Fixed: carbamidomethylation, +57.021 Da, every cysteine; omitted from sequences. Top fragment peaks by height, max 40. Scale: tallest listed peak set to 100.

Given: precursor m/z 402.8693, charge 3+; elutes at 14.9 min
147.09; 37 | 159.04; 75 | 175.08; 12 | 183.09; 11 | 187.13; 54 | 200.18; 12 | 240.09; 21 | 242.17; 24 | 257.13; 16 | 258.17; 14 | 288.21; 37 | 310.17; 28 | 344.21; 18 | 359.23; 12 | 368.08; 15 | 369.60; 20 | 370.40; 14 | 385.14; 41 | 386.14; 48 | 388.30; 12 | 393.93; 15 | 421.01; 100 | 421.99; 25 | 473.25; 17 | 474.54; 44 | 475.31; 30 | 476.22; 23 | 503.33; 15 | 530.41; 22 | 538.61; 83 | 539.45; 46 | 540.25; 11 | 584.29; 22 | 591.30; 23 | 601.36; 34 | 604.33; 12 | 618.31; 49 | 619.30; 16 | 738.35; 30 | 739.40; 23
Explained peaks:
ion	m/z
y1	147.09
b2	242.17
y2	310.17
y5²⁺	369.60
y3	473.25
y4-NH3	584.29
y4	601.36
y5	738.35
Sequence: LQQVHQYM(diox)K (very likely)
Modifications: dioxidation on M8 | Explained intensity: 18% | Cleavages seen: 6 of 8 | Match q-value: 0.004 | Precursor neutral mass: 1205.586 Da | Stretches of unproven order: L1-Q2, Q3-V4

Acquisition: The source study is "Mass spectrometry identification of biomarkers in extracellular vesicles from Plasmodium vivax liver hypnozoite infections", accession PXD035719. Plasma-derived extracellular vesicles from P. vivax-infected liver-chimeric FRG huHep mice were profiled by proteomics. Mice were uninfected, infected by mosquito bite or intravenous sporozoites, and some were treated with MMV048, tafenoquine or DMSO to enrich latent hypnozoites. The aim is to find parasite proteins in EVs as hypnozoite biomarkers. Experimental condition: material: plasma extracellular vesicles. Proteolytic enzyme: trypsin. Instrument and fragmentation method: Orbitrap Fusion Lumos, HCD. Fragment tolerance: 0.5 m/z.